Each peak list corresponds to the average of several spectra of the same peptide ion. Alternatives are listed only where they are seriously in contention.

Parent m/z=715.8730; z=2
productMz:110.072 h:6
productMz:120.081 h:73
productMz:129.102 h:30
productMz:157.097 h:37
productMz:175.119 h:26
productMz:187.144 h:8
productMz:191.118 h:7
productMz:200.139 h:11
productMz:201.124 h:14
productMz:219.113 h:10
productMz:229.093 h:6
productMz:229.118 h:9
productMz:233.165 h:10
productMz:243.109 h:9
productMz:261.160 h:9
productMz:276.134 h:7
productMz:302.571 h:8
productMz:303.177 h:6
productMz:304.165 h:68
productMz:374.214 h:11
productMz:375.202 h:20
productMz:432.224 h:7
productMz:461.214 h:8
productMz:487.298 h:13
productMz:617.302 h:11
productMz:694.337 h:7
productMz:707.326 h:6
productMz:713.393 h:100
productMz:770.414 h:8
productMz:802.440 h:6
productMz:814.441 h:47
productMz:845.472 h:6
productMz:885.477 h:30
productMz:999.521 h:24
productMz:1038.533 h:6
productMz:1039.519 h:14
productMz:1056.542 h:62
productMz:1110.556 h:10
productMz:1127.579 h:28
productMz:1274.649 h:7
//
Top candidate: [Carbamyl]-LFAGNATPELAQR (prob. 99%)
Modifications: carbamylation on the N-terminus | Chemical formula: C62H99N19O20 | Theoretical neutral mass: 1429.7314 Da | Explained intensity: 84% | Bonds covered: 11 of 12 | Organism: Escherichia coli
Ion assignments:
  120.081 F immonium
  129.102 a1
  157.097 b1
  175.119 y1
  191.118 internal-FA-CO
  219.113 internal-FA
  243.109 internal-AGN
  276.134 internal-FAG
  303.177 y2
  304.165 b2
  374.214 y3
  375.202 b3
  432.224 b4
  487.298 y4
  617.302 b6
  713.393 y6
  814.441 y7
  885.477 y8
  999.521 y9
  1038.533 y10-H2O
  1039.519 b10-H2O
  1056.542 y10
  1110.556 b11-H2O
  1127.579 y11
  1274.649 y12

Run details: Taxonomy: Escherichia coli. The spectra were recorded with HCD fragmentation.